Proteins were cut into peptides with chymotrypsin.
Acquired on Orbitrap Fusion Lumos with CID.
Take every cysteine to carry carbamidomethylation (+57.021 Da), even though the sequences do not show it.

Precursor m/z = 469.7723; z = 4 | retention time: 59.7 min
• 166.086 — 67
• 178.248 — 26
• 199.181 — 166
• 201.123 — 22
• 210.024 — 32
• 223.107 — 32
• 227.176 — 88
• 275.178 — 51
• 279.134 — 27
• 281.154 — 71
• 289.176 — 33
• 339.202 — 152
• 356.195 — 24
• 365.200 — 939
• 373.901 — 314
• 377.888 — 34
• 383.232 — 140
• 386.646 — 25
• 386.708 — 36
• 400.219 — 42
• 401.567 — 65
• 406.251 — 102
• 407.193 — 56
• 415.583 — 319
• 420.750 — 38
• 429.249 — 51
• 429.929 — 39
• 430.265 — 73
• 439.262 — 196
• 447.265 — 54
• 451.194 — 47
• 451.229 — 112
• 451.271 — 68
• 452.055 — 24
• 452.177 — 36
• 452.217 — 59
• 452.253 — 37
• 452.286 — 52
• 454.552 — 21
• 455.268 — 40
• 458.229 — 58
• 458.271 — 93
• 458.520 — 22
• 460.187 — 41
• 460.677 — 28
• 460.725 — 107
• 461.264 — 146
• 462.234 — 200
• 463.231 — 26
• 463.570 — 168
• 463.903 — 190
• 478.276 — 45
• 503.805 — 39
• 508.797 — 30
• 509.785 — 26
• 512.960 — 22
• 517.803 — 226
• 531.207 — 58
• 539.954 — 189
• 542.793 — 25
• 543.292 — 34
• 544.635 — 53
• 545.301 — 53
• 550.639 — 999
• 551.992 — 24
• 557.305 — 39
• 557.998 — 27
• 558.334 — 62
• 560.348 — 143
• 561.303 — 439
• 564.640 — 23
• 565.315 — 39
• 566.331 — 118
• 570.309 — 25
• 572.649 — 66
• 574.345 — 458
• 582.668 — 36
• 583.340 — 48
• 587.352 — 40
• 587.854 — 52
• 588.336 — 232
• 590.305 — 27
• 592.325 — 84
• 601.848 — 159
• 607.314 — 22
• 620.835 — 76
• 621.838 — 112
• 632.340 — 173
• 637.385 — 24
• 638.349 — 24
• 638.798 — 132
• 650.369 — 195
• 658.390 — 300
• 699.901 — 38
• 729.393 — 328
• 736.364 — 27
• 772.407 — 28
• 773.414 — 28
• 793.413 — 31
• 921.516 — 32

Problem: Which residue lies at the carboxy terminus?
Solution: Residue: tryptophan (W).

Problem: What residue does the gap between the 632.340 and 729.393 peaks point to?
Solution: Taking the difference yields 97.053, in agreement with proline (P), residue mass 97.053.

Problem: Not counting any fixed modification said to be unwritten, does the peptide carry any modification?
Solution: No.

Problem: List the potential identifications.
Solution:
1) LINHVSEKLIPAVKEW 99%

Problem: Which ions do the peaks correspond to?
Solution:
* 199.181 = a2
* 223.107 = y3-NH3 2+
* 227.176 = b2
* 281.154 = y4 2+
* 289.176 = b5 2+
* 356.195 = y6-H2O 2+
* 365.200 = y6 2+
* 383.232 = b10 3+
* 415.583 = b11 3+
* 439.262 = b12 3+
* 452.253 = b8-H2O 2+
* 461.264 = b8 2+
* 462.234 = y3
* 478.276 = b4
* 508.797 = b9-H2O 2+
* 517.803 = b9 2+
* 543.292 = y4-H2O
* 550.639 = y14 3+
* 557.998 = b15 3+
* 561.303 = y4
* 574.345 = b10 2+
* 588.336 = y15 3+
* 632.340 = y5
* 650.369 = y11 2+
* 658.390 = b12 2+
* 699.901 = y12 2+
* 729.393 = y6
* 793.413 = b7
* 921.516 = b8

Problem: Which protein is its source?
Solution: ATP synthase subunit alpha (atpA, Q96550), residues 65 to 80.

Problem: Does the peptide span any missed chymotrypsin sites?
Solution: The count is 2, after L1 and L9.

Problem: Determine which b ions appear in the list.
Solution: b2, b4, b5, b7, b8, b9, b10, b11, b12 and b15.